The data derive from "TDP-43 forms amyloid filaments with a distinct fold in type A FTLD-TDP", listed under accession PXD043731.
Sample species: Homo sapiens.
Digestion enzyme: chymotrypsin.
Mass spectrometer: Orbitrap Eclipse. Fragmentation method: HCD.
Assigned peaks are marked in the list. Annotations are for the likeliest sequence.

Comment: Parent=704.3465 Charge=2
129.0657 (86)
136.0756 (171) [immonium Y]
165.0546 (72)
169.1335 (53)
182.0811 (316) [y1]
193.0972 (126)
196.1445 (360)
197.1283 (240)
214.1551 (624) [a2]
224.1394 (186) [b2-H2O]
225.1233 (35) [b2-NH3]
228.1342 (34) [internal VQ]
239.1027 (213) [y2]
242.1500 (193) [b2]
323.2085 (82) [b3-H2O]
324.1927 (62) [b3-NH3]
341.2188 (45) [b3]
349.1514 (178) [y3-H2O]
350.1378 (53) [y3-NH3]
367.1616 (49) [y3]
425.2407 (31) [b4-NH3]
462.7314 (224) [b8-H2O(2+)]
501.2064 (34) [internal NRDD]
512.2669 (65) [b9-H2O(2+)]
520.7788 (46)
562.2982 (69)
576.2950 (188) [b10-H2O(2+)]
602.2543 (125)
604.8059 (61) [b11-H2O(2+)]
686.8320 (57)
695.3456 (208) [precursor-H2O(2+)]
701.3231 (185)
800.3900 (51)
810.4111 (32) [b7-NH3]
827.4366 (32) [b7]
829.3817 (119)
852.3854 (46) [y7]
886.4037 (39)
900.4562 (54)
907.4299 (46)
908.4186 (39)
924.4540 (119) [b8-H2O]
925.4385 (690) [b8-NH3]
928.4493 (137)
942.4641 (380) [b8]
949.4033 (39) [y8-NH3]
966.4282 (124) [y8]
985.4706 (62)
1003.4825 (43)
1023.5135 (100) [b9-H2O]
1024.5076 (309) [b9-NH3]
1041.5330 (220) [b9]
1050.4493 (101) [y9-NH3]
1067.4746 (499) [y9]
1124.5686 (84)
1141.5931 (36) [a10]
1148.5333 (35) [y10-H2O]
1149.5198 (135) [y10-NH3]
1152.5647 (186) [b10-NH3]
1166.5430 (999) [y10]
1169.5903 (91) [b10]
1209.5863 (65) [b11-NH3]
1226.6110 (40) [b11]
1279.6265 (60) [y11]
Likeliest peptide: QIVTNRDDVQGY, probability 99%
Mods: none; Formula: C59H94N18O22; Theoretical neutral mass: 1406.6790 Da; Mass error: -0.4 ppm; Backbone bonds with an ion: 10 of 11; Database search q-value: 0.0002; From protein: AP-2 complex subunit alpha-1 (AP2A1, O95782); Residues: 467-478; Taxon: Homo sapiens; Observed mass: 1406.678 Da; Order not fixed by the main ion series: R6-D7